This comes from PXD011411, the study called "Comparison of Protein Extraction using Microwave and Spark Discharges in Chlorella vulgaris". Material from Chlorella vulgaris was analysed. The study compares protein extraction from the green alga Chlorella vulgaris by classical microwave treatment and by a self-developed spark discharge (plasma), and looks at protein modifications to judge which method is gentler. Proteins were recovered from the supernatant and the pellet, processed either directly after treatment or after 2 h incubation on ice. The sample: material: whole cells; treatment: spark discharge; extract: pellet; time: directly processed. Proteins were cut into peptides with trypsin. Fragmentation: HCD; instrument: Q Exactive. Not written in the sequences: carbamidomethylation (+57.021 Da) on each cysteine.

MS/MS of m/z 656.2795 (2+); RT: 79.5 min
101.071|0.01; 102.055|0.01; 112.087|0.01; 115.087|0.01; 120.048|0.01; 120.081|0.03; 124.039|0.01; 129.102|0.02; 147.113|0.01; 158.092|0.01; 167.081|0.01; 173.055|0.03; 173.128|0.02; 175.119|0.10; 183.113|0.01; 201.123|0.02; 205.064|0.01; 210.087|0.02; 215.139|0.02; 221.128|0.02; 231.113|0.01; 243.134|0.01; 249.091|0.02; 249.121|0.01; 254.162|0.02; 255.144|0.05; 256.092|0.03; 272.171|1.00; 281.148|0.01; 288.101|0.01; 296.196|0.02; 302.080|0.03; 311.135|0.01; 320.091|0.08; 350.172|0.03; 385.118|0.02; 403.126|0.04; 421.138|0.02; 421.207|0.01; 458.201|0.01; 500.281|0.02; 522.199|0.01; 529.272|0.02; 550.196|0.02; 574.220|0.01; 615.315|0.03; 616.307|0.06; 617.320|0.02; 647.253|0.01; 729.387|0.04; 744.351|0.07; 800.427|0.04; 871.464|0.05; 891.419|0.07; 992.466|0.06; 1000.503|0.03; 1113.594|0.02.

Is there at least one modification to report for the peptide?
Yes. What should be reported: oxidation on M3.

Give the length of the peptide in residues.
11 residues in total.

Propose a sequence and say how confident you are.
DGM[Oxidation]TFEDLDPR
P(correct): 99%

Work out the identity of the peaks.
y1+ +R = 175.119, y2+ +P = 272.171, y4+ +LD = 500.281, y5+ +D = 615.315, y6+ +E = 744.351, y7+ +F = 891.419, y8+ +T = 992.466, b2+ +DG = 173.055, b3+ +M[Oxidation] = 320.091, b4+ +T = 421.138, y1-NH3+ = 158.092, y2-H2O+ = 254.162, y2-NH3+ = 255.144, b3-CH4SO+ = 256.092, b3-H2O+ = 302.080, b4-H2O+ = 403.126, b5-H2O+ = 550.196, internal-GM[Oxidation] = 205.064, internal-TF-CO = 221.128, internal-TF-H2O = 231.113, internal-M[Oxidation]T = 249.091, internal-TF = 249.121, imm. E = 102.055, imm. R-NH3 = 112.087, imm. F = 120.081

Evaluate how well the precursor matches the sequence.
The error is -0.3 ppm relative to the theoretical m/z of 656.2797.

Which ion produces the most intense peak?
Assignment for m/z 272.171: y2+, i.e. the last 2 residues (PR), charge 1+.

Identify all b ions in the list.
b2, b3 and b4.

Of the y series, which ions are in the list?
y1, y2, y4, y5, y6, y7 and y8.